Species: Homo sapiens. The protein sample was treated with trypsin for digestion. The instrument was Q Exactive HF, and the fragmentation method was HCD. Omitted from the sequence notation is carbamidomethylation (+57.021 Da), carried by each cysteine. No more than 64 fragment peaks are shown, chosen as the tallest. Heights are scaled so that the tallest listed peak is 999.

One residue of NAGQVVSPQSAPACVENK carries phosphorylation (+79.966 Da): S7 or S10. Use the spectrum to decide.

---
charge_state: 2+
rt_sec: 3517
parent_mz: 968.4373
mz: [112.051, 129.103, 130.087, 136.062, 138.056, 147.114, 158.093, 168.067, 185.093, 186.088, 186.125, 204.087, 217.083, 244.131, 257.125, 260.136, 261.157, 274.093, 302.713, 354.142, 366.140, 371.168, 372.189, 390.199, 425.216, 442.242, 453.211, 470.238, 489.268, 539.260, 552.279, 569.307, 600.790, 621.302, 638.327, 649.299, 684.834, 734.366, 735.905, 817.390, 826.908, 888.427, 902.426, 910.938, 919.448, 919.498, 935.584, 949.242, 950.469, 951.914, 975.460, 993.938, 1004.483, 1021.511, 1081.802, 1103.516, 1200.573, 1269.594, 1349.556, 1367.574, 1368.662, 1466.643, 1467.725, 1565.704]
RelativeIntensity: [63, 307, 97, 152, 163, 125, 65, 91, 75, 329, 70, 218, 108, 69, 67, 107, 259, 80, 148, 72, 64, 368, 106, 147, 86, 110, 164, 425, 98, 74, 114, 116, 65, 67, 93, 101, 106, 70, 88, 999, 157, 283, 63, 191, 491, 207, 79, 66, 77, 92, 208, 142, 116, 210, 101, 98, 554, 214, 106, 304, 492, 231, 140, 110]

Compatible with y9 at 975.460, y10 at 1103.516 and y11 at 1200.573: S7. Not compatible: S10. The peptide is NAGQVVS[Phospho]PQSAPACVENK; the site is S7.

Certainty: 99%
What each peak is: 817.390 (y7); 1200.573 (y11); 1368.662 (y13-H3PO4); 919.448 (precursor-H3PO4²⁺); 470.238 (b5); 371.168 (b4); 186.088 (b2); 129.103 (y1-H2O); 1367.574 (y12); 888.427 (y8); 261.157 (y2); 1466.643 (y13); 1269.594 (y12-H3PO4); 1021.511 (b11-H3PO4); 975.460 (y9); 453.211 (b5-NH3); 826.908 (y16-H3PO4²⁺); 390.199 (y3); 1467.725 (y14-H3PO4); 147.114 (y1); 569.307 (b6); 552.279 (b6-NH3); 442.242 (a5); 1565.704 (y14); 372.189 (y3-H2O); 684.834 (y13-H3PO4²⁺); 1349.556 (y12-H2O); 649.299 (y5); 1103.516 (y10); 489.268 (y4); 130.087 (y1-NH3); 638.327 (b7-H3PO4); 950.469 (b10-H3PO4); 354.142 (b4-NH3); 734.366 (y14-H3PO4²⁺); 244.131 (y2-NH3); 257.125 (int. AGQ); 600.790 (y11²⁺); 158.093 (a2)